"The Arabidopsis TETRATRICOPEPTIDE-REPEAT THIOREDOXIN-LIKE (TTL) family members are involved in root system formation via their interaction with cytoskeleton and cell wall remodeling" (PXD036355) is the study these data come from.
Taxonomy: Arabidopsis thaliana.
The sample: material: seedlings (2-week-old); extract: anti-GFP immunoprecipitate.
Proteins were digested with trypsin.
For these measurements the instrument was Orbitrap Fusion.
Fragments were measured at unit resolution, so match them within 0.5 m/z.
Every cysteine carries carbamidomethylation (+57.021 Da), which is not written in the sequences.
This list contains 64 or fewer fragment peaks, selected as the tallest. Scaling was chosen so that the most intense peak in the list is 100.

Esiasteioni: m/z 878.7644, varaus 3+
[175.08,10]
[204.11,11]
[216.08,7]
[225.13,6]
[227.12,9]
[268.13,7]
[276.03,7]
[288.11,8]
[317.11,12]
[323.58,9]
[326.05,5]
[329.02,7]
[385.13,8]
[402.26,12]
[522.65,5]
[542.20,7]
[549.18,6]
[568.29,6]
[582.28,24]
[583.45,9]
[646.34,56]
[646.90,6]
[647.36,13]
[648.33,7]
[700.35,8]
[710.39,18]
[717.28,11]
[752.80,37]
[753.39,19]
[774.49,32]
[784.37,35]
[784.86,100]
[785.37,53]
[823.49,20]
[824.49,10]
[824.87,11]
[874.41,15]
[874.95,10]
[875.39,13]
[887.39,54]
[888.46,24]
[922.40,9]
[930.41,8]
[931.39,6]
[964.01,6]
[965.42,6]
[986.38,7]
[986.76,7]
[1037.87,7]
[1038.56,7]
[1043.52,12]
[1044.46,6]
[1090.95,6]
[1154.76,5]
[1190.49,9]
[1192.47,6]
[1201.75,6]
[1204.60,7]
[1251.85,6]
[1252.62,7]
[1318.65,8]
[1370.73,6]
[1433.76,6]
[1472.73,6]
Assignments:
| m/z | ion |
|---|---|
| 175.08 | y1 |
| 288.11 | y2 |
| 329.02 | b3 |
| 385.13 | y3-NH3 |
| 402.26 | y3 |
| 549.18 | y4 |
| 646.34 | y5 |
| 717.28 | b13++ |
| 774.49 | y6 |
| 824.87 | b15++ |
| 874.41 | b16++ |
| 887.39 | y7 |
| 888.46 | y7 isotope |
| 922.40 | b17-NH3++ or b17-H2O++ |
| 930.41 | b8 |
| 931.39 | b8 isotope |
| 1043.52 | b9 or b19++ |
| 1190.49 | b10 |
| 1201.75 | y10 |
| 1318.65 | b12 |
| 1370.73 | y12-NH3 |
| 1433.76 | b13 |
Sequence: AQEM(+15.99)FGHLLFGADTNVIQPM(+15.99)NIR
Certainty: 0.98
Modifications: oxidation on M4 and oxidation on M20; Formula: C115H180N32O35S2; Monoisotopic mass: 2633.2730 Da; Share of listed intensity explained: 36%; Backbone bonds with an ion: 13 of 22; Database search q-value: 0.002